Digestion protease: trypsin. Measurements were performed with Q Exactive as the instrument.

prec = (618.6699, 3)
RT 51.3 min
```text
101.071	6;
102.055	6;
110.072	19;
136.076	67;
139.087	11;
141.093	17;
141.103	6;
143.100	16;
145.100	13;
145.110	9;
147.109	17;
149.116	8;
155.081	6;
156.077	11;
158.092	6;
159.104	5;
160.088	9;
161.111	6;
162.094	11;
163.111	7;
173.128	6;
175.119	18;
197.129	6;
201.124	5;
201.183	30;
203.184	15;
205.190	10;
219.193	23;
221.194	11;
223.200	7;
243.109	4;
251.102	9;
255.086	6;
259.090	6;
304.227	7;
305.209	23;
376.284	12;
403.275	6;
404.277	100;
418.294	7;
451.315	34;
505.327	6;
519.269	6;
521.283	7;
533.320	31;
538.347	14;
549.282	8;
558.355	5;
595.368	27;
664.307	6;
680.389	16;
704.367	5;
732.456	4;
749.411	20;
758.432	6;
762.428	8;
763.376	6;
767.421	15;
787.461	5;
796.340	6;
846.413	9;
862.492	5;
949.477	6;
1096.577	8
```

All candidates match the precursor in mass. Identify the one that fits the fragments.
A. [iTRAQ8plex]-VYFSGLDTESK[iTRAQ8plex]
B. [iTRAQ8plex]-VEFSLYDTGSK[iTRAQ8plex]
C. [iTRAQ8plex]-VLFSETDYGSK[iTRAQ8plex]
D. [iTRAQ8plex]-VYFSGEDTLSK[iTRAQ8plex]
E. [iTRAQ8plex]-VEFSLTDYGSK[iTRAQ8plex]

E
For the b and y ions, the match counts are 3 for A, 7 for B, 6 for C, 3 for D and 9 for E.

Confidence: confident, 99%
Ion assignments: E immonium = 102.055, Y immonium = 136.076, int(SL-CO) = 173.128, int(SL) = 201.124, intact tag = 305.209, a1 = 376.284, b1 = 404.277, y1 = 451.315, a2 = 505.327, b2 = 533.320, y2 = 538.347, y3 = 595.368, b3 = 680.389, b4-H2O = 749.411, y4 = 758.432, b4 = 767.421, b5-H2O = 862.492, b7 = 1096.577